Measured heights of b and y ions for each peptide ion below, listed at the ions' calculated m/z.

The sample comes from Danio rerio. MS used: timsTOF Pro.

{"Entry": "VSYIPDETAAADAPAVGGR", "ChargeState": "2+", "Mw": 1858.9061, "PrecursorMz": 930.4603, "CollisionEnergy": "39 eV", "x": [232.1404, 289.1619, 350.1711, 388.2303, 459.2674, 463.2551, 556.3202, 560.3079, 627.3573, 742.3842, 804.3774, 813.4213, 884.4584, 905.4251, 955.4955, 1047.4993, 1056.5432, 1185.5858, 1300.6128, 1397.6655], "h": [63, 65, 100, 35, 33, 68, 28, 11, 23, 20, 22, 14, 20, 9, 24, 10, 26, 35, 9, 20], "ann": ["y(2)", "y(3)", "b(3)", "y(4)", "y(5)", "b(4)", "y(6)", "b(5)", "y(7)", "y(8)", "b(7)", "y(9)", "y(10)", "b(8)", "y(11)", "b(10)", "y(12)", "y(13)", "y(14)", "y(15)"]}

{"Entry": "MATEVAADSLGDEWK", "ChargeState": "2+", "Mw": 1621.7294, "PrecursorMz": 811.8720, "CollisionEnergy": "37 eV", "x": [203.0849, 304.1326, 333.1921, 433.1751, 462.2347, 532.2436, 577.2617, 603.2807, 634.2831, 674.3178, 747.3672, 789.3447, 834.3992, 876.3768, 949.4261, 1020.4633, 1091.5004, 1190.5688], "h": [100, 31, 61, 71, 73, 77, 56, 76, 32, 40, 68, 48, 49, 41, 29, 63, 15, 60], "ann": ["b(2)", "b(3)", "y(2)", "b(4)", "y(3)", "b(5)", "y(4)", "b(6)", "y(5)", "b(7)", "y(6)", "b(8)", "y(7)", "b(9)", "y(8)", "y(9)", "y(10)", "y(11)"]}

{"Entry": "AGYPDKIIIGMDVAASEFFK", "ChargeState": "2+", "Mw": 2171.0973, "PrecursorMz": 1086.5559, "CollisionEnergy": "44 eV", "x": [292.1292, 294.1812, 389.1819, 441.2496, 504.2089, 570.2922, 632.3038, 657.3243, 728.3614, 745.3879, 799.3985, 858.4720, 898.4669, 971.5560, 1013.4938, 1028.5775, 1144.5343, 1159.6180, 1201.5558, 1274.6449, 1314.6399, 1427.7239], "h": [33, 72, 17, 52, 25, 71, 43, 21, 43, 79, 54, 100, 18, 32, 36, 26, 28, 32, 10, 19, 37, 28], "ann": ["b(3)", "y(2)", "b(4)", "y(3)", "b(5)", "y(4)", "b(6)", "y(5)", "y(6)", "b(7)", "y(7)", "b(8)", "y(8)", "b(9)", "y(9)", "b(10)", "y(10)", "b(11)", "y(11)", "b(12)", "y(12)", "y(13)"]}

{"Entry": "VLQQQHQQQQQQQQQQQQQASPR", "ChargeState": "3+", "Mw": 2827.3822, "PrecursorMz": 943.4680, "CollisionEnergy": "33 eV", "x": [272.1717, 359.2037, 430.2408, 431.7301, 558.2994, 599.7998, 686.3580, 687.8473, 751.8766, 791.8877, 814.4166, 815.9059, 855.9169, 862.4530, 879.9352, 919.9462, 942.4752, 943.9644, 990.5115, 1007.9937, 1070.5337, 1072.0231, 1116.5343, 1136.0522, 1198.5923, 1200.0815, 1235.6001, 1246.6287, 1279.1162, 1308.6222], "h": [35, 55, 57, 39, 32, 55, 31, 12, 8, 45, 39, 8, 24, 48, 45, 21, 18, 16, 20, 11, 39, 18, 19, 22, 10, 22, 100, 60, 32, 11], "ann": ["y(2)", "y(3)", "y(4)", "b(7)++", "y(5)", "y(10)++", "y(6)", "b(11)++", "b(12)++", "y(13)++", "y(7)", "b(13)++", "y(14)++", "b(7)", "b(14)++", "y(15)++", "y(8)", "b(15)++", "b(8)", "b(16)++", "y(9)", "b(17)++", "y(18)++", "b(18)++", "y(10)", "b(19)++", "b(20)++", "b(10)", "b(21)++", "y(21)++"]}

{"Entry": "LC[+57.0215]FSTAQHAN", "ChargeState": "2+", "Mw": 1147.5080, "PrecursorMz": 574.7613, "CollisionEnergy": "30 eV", "x": [274.1220, 341.1568, 421.1904, 469.2154, 508.2224, 540.2525, 641.3002, 728.3322, 875.4006, 1035.4313], "h": [46, 78, 28, 45, 11, 89, 55, 77, 100, 19], "ann": ["b(2)", "y(3)", "b(3)", "y(4)", "b(4)", "y(5)", "y(6)", "y(7)", "y(8)", "y(9)"]}

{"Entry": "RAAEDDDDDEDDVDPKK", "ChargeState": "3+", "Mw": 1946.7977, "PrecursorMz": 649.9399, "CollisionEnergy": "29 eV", "x": [275.2078, 299.1826, 329.6432, 351.1951, 372.2605, 387.1566, 408.7085, 428.2252, 444.6701, 473.2298, 487.2875, 502.1836, 530.7433, 543.2521, 566.7049, 586.3559, 588.2568, 624.2184, 645.7703, 658.2791, 681.7318, 701.3828, 731.2661, 773.3060, 788.7795, 816.4098, 888.3330, 945.4524, 1003.3599, 1060.4794, 1132.4025, 1175.5062, 1290.5332, 1362.4564], "h": [9, 18, 19, 32, 100, 20, 30, 22, 30, 23, 53, 5, 23, 33, 30, 27, 16, 21, 18, 47, 25, 22, 18, 19, 9, 51, 50, 35, 17, 17, 46, 11, 6, 9], "ann": ["y(2)", "b(3)", "b(6)++", "y(6)++", "y(3)", "b(7)++", "y(7)++", "b(4)", "b(8)++", "y(8)++", "y(4)", "b(9)++", "y(9)++", "b(5)", "b(10)++", "y(5)", "y(10)++", "b(11)++", "y(11)++", "b(6)", "b(12)++", "y(6)", "b(13)++", "b(7)", "b(14)++", "y(7)", "b(8)", "y(8)", "b(9)", "y(9)", "b(10)", "y(10)", "y(11)", "b(12)"]}

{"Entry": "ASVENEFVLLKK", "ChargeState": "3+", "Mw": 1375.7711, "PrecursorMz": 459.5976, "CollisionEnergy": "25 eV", "x": [275.2078, 387.1874, 388.2918, 495.8028, 501.2303, 501.3759, 560.3240, 600.4443, 609.8583, 615.8401, 630.2729, 653.3743, 747.5127, 777.3414, 876.5553, 990.5983, 1102.5779, 1119.6409], "h": [45, 32, 68, 29, 27, 79, 24, 100, 41, 75, 9, 46, 87, 44, 44, 39, 10, 12], "ann": ["y(2)", "b(4)", "y(3)", "y(8)++", "b(5)", "y(4)", "y(9)++", "y(5)", "y(10)++", "b(11)++", "b(6)", "y(11)++", "y(6)", "b(7)", "y(7)", "y(8)", "b(10)", "y(9)"]}

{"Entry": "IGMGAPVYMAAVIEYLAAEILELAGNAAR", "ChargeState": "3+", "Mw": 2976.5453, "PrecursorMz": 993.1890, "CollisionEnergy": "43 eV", "x": [246.1561, 280.1510, 430.2119, 488.2576, 559.2947, 672.3787, 801.4213, 914.5054, 991.4740, 1027.5895, 1029.5652, 1062.5111, 1156.6321, 1161.5795, 1298.7063], "h": [100, 48, 19, 31, 38, 30, 20, 40, 16, 18, 8, 15, 9, 8, 32], "ann": ["y(2)", "y(6)++", "b(5)", "y(5)", "y(6)", "y(7)", "y(8)", "y(9)", "b(10)", "y(10)", "y(20)++", "b(11)", "y(11)", "b(12)", "y(13)"]}

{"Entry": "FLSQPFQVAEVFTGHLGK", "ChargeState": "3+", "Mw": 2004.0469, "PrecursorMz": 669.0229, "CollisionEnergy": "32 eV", "x": [261.1598, 348.1918, 380.2110, 429.7452, 454.2773, 476.2504, 494.2665, 511.2987, 529.7851, 612.3464, 720.3715, 759.4148, 765.4092, 829.4385, 848.4301, 858.4832, 872.9545, 929.9780, 947.4985, 987.5258, 1058.5629, 1157.6313], "h": [34, 54, 46, 15, 67, 67, 67, 18, 64, 31, 38, 15, 93, 100, 38, 82, 46, 67, 67, 41, 75, 33], "ann": ["b(2)", "b(3)", "y(7)++", "y(8)++", "y(4)", "b(4)", "y(9)++", "y(5)", "y(10)++", "y(6)", "b(6)", "y(7)", "y(14)++", "y(15)++", "b(7)", "y(8)", "y(16)++", "b(17)++", "b(8)", "y(9)", "y(10)", "y(11)"]}

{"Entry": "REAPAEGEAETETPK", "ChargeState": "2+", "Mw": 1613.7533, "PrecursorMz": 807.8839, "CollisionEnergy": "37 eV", "x": [244.1656, 345.2133, 357.1881, 454.2408, 474.2558, 525.2780, 575.3035, 654.3206, 704.3461, 775.3832, 840.3846, 911.4218, 1040.4644, 1141.5120, 1258.5797, 1329.6168, 1371.6023], "h": [48, 56, 83, 17, 61, 41, 61, 100, 69, 43, 37, 85, 33, 22, 37, 59, 67], "ann": ["y(2)", "y(3)", "b(3)", "b(4)", "y(4)", "b(5)", "y(5)", "b(6)", "y(6)", "y(7)", "b(8)", "b(9)", "b(10)", "b(11)", "y(12)", "y(13)", "b(13)"]}

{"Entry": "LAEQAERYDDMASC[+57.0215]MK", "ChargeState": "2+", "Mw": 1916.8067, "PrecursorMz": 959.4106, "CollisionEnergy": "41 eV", "x": [278.1533, 314.1711, 438.1839, 442.2296, 513.2667, 525.2159, 596.2531, 642.3093, 727.2936, 798.4105, 842.3205, 957.3475, 961.4738, 1076.5007, 1120.4108, 1191.5277, 1276.5118, 1322.5681], "h": [40, 35, 35, 26, 30, 39, 36, 29, 100, 29, 10, 9, 26, 18, 37, 58, 9, 31], "ann": ["y(2)", "b(3)", "y(3)", "b(4)", "b(5)", "y(4)", "y(5)", "b(6)", "y(6)", "b(7)", "y(7)", "y(8)", "b(8)", "b(9)", "y(9)", "b(10)", "y(10)", "b(11)"]}

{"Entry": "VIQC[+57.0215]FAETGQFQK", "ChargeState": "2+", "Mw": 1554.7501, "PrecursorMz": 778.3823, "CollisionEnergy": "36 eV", "x": [213.1598, 275.1714, 341.2183, 422.2398, 501.2490, 550.2984, 607.3198, 648.3174, 708.3675, 719.3545, 837.4101, 848.3971, 908.4472, 1006.4662, 1055.5156, 1215.5463], "h": [49, 9, 75, 28, 73, 45, 100, 9, 73, 36, 46, 9, 29, 20, 37, 20], "ann": ["b(2)", "y(2)", "b(3)", "y(3)", "b(4)", "y(4)", "y(5)", "b(5)", "y(6)", "b(6)", "y(7)", "b(7)", "y(8)", "b(9)", "y(9)", "y(10)"]}

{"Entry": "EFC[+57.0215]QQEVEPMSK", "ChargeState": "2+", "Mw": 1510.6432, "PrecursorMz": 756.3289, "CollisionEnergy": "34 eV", "x": [234.1448, 277.1183, 365.1853, 437.1489, 462.2381, 565.2075, 591.2807, 690.3491, 693.2661, 819.3917, 822.3087, 921.3771, 947.4503, 1050.4197, 1075.5088, 1235.5394], "h": [34, 34, 35, 23, 100, 23, 38, 16, 11, 49, 38, 14, 46, 7, 23, 15], "ann": ["y(2)", "b(2)", "y(3)", "b(3)", "y(4)", "b(4)", "y(5)", "y(6)", "b(5)", "y(7)", "b(6)", "b(7)", "y(8)", "b(8)", "y(9)", "y(10)"]}